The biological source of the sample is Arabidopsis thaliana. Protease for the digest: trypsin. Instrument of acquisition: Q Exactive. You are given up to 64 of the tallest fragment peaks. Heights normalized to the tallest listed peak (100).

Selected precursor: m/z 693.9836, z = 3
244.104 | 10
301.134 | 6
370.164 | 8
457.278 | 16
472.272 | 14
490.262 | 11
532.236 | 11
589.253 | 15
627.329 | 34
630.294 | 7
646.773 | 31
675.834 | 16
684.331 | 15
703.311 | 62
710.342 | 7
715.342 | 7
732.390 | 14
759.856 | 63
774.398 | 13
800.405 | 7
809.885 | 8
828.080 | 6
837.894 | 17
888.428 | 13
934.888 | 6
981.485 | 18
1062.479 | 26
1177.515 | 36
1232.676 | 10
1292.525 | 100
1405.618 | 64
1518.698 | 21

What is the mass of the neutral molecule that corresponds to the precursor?
The value is 2078.929 Da, the product of (m/z − 1.00728) and 3.

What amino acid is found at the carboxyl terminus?
It is arginine (R).

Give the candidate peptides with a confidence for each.
SSSGSGVILDDC(pam)NFHESVR
Match probability: 0.90
Other contenders: none

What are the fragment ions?
ion	m/z
y4	490.262
y9++	589.253
y5	627.329
y10++	646.773
y11++	703.311
y12++	759.856
y6	774.398
y14++	837.894
y7	888.428
y8	1062.479
y9	1177.515
y10	1292.525
y11	1405.618
y12	1518.698

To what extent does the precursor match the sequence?
Calculation gives m/z 693.9849, hence an error of -1.8 ppm.

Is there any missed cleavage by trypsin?
Missed sites: 0.